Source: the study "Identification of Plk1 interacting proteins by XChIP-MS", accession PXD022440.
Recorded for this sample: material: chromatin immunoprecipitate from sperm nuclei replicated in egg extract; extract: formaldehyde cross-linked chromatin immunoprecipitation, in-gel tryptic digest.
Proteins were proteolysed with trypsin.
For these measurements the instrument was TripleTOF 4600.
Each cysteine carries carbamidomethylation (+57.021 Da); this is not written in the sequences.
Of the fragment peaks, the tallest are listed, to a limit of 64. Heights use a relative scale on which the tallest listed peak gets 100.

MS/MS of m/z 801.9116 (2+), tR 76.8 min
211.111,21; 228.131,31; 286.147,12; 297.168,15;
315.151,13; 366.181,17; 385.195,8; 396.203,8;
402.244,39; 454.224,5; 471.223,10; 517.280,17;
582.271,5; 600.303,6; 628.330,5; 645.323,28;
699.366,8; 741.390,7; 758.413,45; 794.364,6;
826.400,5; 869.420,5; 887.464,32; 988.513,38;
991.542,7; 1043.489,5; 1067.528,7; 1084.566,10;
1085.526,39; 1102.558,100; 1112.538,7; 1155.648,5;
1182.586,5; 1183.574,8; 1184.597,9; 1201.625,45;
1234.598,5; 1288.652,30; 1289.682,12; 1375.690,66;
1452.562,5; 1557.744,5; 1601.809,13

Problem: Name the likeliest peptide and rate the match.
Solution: NLSSVNTELQDVQR
Probability correct: 0.99

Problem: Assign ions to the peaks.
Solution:
- 211.111: b2-NH3
- 228.131: b2
- 286.147: y2-NH3
- 402.244: y3
- 471.223: int(QDVQ)
- 517.280: y4
- 645.323: y5
- 741.390: y6-NH3
- 758.413: y6
- 887.464: y7
- 988.513: y8
- 1084.566: y9-H2O
- 1085.526: y9-NH3
- 1102.558: y9
- 1183.574: b11-H2O
- 1184.597: y10-NH3
- 1201.625: y10
- 1288.652: y11
- 1375.690: y12